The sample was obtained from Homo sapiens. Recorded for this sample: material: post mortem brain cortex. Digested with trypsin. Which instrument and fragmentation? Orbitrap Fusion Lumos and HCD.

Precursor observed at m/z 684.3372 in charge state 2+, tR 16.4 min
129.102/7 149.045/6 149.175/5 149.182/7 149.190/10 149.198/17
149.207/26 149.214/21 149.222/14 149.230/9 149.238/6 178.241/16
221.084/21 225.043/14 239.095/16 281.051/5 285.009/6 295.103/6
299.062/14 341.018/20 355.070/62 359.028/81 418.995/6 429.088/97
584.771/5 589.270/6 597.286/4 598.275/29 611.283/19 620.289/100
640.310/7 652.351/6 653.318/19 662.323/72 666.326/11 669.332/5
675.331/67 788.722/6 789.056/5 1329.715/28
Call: none found